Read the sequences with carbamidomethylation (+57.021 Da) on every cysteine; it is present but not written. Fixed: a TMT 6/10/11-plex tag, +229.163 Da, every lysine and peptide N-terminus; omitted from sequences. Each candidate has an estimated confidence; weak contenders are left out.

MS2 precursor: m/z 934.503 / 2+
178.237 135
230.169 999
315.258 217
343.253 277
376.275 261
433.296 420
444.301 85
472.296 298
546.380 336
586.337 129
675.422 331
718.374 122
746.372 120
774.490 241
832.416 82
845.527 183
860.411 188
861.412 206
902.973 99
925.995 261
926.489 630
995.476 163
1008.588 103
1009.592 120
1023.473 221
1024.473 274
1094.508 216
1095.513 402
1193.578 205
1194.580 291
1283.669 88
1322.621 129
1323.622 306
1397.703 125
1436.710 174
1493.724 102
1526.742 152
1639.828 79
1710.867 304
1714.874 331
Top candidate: LENCNYAVELGK 0.50; else IENCNYAVELGK 0.50
The sequence fits with Ile and with Leu.
Measured neutral mass: 1866.991 Da
Explained peaks (top candidate):
230.169 → whole tag
433.296 → y2
546.380 → y3
675.422 → y4
472.296 → b2
1194.580 → b8 isotope
343.253 → b1
1024.473 → b6 isotope
376.275 → y1
925.995 → precursor-NH3++
774.490 → y5
1023.473 → b6
315.258 → a1
1094.508 → b7
861.412 → b5 isotope
1193.578 → b8
860.411 → b5
845.527 → y6
995.476 → a6
586.337 → b3
1322.621 → b9
718.374 → a4
746.372 → b4
1009.592 → y7 isotope
1008.588 → y7
444.301 → a2
832.416 → a5

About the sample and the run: Sample: Felis catus. Sample details: material: kidney cortex. The protease here was trypsin. Acquisition was done on Orbitrap Fusion Lumos.